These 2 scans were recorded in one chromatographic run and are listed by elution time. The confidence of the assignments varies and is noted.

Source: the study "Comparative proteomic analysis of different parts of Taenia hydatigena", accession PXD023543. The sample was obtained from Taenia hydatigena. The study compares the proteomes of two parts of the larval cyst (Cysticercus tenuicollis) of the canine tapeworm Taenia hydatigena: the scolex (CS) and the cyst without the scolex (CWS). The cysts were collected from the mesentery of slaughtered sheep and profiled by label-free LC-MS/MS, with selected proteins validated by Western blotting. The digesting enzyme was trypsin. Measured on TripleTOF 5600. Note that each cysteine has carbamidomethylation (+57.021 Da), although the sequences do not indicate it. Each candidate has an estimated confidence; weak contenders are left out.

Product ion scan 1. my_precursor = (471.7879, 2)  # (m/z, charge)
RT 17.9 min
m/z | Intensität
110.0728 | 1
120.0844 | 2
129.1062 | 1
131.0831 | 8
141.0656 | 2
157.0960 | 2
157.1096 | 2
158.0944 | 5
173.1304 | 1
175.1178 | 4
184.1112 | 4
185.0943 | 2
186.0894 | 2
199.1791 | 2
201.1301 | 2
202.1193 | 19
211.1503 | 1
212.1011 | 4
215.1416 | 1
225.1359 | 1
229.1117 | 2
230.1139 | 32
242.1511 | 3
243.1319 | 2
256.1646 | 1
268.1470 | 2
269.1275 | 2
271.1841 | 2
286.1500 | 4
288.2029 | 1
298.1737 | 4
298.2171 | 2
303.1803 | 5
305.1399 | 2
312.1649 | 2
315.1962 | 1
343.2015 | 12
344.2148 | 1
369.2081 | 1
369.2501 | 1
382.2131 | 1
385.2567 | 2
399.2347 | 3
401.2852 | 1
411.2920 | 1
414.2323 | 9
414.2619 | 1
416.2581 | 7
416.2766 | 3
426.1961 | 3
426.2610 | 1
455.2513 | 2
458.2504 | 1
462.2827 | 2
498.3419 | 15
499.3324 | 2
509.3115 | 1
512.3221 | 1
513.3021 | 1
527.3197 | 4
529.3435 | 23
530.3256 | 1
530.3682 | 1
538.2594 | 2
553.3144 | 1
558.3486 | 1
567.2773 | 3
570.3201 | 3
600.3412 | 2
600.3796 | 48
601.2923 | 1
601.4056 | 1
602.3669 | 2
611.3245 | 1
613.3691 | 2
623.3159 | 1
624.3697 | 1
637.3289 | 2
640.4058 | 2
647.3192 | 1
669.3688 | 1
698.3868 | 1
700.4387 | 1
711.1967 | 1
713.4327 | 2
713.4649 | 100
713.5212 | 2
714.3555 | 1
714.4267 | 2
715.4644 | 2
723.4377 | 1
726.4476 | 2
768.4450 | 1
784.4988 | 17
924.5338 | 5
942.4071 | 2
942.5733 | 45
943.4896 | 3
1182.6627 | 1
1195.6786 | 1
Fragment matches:
y1-H2O: 157.1096
y1-NH3: 158.0944
y1: 175.1178
b2: 242.1511
internal-ALA: 256.1646
y2: 288.2029
b3: 343.2015
y4-NH3: 399.2347
b4: 414.2323
y4: 416.2581
b5-H2O: 509.3115
y5-NH3: 512.3221
b5: 527.3197
y5: 529.3435
y6: 600.3796
p: 942.5733
Interpretation: LQTALAGIR (confidence 0.65) or something unlisted (confidence 0.35)

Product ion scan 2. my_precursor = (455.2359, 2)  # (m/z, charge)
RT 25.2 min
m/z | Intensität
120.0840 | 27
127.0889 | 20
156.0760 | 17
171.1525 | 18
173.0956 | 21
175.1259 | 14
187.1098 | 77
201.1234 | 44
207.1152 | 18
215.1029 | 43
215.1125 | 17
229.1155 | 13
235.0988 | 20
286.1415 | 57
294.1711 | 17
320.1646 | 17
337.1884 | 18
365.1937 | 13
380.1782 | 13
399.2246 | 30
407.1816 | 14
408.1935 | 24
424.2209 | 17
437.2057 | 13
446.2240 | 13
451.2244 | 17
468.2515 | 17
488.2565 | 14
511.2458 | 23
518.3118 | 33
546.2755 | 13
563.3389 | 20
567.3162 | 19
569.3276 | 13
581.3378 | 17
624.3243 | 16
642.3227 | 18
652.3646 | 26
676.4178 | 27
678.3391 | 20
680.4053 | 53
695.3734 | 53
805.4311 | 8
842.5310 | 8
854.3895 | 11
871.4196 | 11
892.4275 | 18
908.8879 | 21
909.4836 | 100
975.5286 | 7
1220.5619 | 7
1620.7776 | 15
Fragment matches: none
Interpretation: unassigned